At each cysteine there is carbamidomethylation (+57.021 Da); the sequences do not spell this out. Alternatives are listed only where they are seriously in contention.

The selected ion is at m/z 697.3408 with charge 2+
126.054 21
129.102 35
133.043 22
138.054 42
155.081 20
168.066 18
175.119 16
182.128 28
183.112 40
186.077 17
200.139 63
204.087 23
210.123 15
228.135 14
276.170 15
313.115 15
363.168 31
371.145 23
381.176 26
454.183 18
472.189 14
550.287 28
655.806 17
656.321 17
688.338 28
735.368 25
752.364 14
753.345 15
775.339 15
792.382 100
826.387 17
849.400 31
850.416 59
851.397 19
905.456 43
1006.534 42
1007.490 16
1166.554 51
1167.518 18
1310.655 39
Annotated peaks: 550.29 y_5 | 735.37 y_7 | 792.38 y_8 | 1006.53 y_10 | 1166.55 y_11 | 228.14 b_2 | 129.10 y_1-H2O | 210.12 b_2-H2O | 371.15 b_3-NH3 | 472.19 b_4-NH3 | 826.39 b_8-H2O | 200.14 a_2 | 688.34 p-H2O^2 | 133.04 imm C(cam)
Assignment: QVCTLGGQSSTQK
Confidence: 99%
PTMs: only the fixed ones; Mass error: +0.2 ppm; Matched intensity: 43%; Bond coverage: 5 of 12; Measured neutral mass: 1392.667 Da; Residues whose order the peaks leave open: Q1-V2, T4-L5, G7-Q8, S9-K13

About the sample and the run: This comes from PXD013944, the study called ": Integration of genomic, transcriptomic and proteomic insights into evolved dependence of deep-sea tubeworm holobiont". Metaproteomic profiling of the symbiont-bearing trophosome of a methane-seep tubeworm, integrated with symbiont genome and holobiont transcriptome data, to study host-symbiont interdependence. Trophosome tissue from three individuals served as replicates; there are no experimental treatment groups. Experimental condition: organism: Paraescarpia echinospica with endosymbiont; material: trophosome; setting: deep-sea cold seep. The sample was digested using trypsin. The peptides were measured on LTQ Orbitrap.